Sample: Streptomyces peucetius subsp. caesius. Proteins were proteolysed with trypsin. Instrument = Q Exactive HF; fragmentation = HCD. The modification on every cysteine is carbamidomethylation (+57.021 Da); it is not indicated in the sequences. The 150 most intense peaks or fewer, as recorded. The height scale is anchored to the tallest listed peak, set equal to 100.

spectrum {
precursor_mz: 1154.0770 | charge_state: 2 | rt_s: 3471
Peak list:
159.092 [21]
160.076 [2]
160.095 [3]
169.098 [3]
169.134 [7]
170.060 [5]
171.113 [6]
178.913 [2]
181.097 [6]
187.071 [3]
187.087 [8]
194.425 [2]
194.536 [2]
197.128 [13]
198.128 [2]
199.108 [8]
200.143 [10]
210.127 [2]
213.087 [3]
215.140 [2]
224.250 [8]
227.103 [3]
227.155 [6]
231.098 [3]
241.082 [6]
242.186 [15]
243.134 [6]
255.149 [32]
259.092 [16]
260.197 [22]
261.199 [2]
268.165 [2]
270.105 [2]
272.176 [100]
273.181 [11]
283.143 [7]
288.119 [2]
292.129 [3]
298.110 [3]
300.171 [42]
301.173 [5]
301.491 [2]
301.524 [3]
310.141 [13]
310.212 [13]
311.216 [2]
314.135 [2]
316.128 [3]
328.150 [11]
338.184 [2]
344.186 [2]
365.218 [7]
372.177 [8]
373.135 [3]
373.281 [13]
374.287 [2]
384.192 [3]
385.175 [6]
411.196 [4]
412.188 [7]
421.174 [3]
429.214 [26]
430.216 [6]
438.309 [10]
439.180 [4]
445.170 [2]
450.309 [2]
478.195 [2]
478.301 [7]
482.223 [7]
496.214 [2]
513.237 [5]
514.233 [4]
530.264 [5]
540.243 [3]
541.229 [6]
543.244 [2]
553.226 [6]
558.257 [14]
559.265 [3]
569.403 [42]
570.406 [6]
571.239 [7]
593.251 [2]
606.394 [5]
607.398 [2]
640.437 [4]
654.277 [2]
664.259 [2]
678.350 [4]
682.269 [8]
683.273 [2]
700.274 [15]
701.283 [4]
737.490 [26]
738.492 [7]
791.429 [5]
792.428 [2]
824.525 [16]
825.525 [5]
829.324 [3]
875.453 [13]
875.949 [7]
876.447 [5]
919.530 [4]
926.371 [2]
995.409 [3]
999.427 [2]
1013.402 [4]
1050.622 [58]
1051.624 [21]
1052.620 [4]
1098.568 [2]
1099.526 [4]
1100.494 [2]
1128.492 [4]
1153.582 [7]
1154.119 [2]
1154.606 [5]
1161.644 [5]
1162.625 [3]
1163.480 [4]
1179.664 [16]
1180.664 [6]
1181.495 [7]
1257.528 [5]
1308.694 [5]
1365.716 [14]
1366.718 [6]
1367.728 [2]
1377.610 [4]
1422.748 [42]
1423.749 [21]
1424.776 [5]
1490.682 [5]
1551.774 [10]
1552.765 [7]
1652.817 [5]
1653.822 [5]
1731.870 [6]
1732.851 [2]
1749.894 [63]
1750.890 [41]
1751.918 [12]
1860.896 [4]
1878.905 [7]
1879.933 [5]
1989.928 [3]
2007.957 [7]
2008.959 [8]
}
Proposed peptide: WIEEPTEGGEEPESPAPVLKL (confidence 99%)
Mods: none
Formula: C104H159N23O36
Source protein: YcnI family protein (OGH68_18250, A0ABY6I8G4)
Protein positions: 155-175
Species: Streptomyces peucetius
Observed mass: 2306.139 Da
Specificity: one end was not made by the enzyme
Residues the ladder does not order: W1-I2, P5-T6, P12-E13, P17-V18, K20-L21
Peaks accounted for:
272.176,a2
1749.894,y17
1050.622,y10
300.171,b2
569.403,y5
1422.748,y14
1750.890,y17 isotope
429.214,b3
737.490,y7
260.197,y2
1423.749,y14 isotope
1051.624,y10 isotope
159.092,immonium W
824.525,y8
259.092,int(EE)
1179.664,y11
242.186,y2-H2O
1365.716,y13
558.257,b4
197.128,int(PV)
310.141,int(EPT-H2O)
373.281,y3
310.212,int(PVL)
875.453,y17++
273.181,a2 isotope
328.150,int(EPT)
438.309,int(PVLK)
1551.774,y15
199.108,int(PT)
372.177,int(IEE)
2008.959,y19 isotope
482.223,int(PESPA)
478.301,int(PAPVL)
571.239,int(PTEGGE)
2007.957,y19
1552.765,y15 isotope
875.949,y17++ isotope
365.218,int(PAPV)
738.492,y7 isotope
169.134,int(PV-CO)
241.082,int(EE-H2O)
570.406,y5 isotope
243.134,int(IE)
385.175,int(PTEG)
171.113,int(PT-CO)
1731.870,y17-H2O
1366.718,y13 isotope
430.216,b3 isotope
1180.664,y11 isotope
181.097,int(PT-H2O)
1161.644,y11-H2O
301.173,b2 isotope
1257.528,b11
530.264,a4
825.525,y8 isotope
1308.694,y12
876.447,y17++ 2nd isotope
606.394,int(PAPVLK)
1128.492,b10
1052.620,y10 2nd isotope
640.437,y6
187.071,int(EG)
373.135,int(EGGE)
227.103,int(EP)
213.087,int(TE-H2O)
169.098,int(PA)
231.098,int(TE)
559.265,b4 isotope
540.243,b4-H2O
160.095,immonium W isotope
1162.625,y11-NH3
1367.728,y13 2nd isotope
1100.494,a10
261.199,y2 isotope
314.135,int(PES)
1732.851,y17-NH3
268.165,int(APV)
288.119,int(TEG)
607.398,int(PAPVLK) isotope
215.140,int(IE-CO)
374.287,y3 isotope
311.216,int(PVL) isotope